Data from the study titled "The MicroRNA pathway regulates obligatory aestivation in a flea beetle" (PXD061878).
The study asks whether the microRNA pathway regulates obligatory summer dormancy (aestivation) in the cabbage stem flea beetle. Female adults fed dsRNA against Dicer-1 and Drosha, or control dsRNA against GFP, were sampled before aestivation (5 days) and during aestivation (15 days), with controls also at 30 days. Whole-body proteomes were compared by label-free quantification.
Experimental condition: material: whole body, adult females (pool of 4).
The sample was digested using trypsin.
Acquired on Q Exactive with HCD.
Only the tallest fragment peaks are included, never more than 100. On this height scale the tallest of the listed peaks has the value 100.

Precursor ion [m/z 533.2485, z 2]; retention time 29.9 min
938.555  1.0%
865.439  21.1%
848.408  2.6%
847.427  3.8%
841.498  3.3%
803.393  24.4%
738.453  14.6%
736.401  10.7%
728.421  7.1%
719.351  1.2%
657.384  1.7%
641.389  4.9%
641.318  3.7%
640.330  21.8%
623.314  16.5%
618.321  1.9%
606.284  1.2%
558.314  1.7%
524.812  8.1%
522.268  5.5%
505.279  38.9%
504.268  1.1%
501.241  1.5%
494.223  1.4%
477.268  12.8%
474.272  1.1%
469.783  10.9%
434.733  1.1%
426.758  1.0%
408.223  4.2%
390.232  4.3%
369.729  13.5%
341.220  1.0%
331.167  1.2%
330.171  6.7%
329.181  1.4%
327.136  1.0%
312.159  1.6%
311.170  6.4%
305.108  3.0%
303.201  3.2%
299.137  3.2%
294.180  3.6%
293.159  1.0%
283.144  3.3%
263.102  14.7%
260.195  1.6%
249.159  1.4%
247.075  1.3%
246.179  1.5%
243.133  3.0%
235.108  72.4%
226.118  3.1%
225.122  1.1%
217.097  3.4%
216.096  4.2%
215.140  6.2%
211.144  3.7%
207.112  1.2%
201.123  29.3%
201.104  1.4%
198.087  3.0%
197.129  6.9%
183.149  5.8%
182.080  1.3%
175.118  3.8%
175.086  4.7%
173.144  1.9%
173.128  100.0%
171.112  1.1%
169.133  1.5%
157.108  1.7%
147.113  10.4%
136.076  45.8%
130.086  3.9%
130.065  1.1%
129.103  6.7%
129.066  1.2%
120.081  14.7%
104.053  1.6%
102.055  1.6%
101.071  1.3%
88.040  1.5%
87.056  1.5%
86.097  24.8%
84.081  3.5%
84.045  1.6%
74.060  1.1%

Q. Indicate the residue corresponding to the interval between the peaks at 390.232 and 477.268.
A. Taking the difference yields 87.036, in agreement with serine (S), residue mass 87.032.

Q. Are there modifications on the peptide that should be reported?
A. No, there is none to report.

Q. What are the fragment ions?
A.
235.108 → a2
136.076 → imm Y
803.393 → y7
640.330 → y6
263.102 → b2
120.081 → imm F
477.268 → y5
147.113 → y1
129.103 → y1-H2O
390.232 → y4
130.086 → y1-NH3
84.081 → imm K-NH3
303.201 → y3
312.159 → y6-NH3^2
88.040 → a1
246.179 → y2

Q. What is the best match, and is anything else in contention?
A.
- DFYYSSGVK (0.99)
Probably mixed in: GAPLAVVHFR/2 at m/z 533.81, with b2 129.066, y1 175.118, b3 226.118, y4 558.314, y5 657.384, y6 728.421, y7 841.498, y8 938.555